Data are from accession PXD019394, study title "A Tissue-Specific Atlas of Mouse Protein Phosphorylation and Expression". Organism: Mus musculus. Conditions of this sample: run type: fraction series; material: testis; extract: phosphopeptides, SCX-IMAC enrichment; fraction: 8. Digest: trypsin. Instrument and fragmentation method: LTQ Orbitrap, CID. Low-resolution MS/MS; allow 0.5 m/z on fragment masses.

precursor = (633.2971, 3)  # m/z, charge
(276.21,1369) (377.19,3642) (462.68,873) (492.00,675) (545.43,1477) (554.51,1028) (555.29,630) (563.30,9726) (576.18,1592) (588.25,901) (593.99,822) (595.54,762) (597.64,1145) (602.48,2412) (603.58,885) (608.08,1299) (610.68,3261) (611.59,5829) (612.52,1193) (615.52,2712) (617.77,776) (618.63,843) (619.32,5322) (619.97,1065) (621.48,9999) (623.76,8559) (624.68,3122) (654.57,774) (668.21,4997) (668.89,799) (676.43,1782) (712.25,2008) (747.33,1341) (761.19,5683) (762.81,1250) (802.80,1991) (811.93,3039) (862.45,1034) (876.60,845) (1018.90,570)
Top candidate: ARAAS[Phospho]LDGAEEALWTTR
How sure: very strong, 99%
Alternative assignments: none in contention
Precursor error: -1.9 ppm | Matched intensity: 53% | Backbone bonds with an ion: 7 of 16 | Organism: Mus musculus | Measured neutral mass: 1896.869 Da
Marked peaks: 276.21 [y2], 377.19 [y3], 462.68 [b10-H3PO4 2+], 563.30 [y4], 576.18 [b11 2+], 611.59 [b12 2+], 619.32 [b13-H3PO4 2+], 668.21 [b13 2+], 676.43 [y5], 712.25 [b14-H3PO4 2+], 747.33 [y6 or b7-H2O], 761.19 [b14 2+], 762.81 [b15-H3PO4 2+], 802.80 [b15-H2O 2+], 811.93 [b15 2+], 862.45 [b16 2+], 876.60 [y7]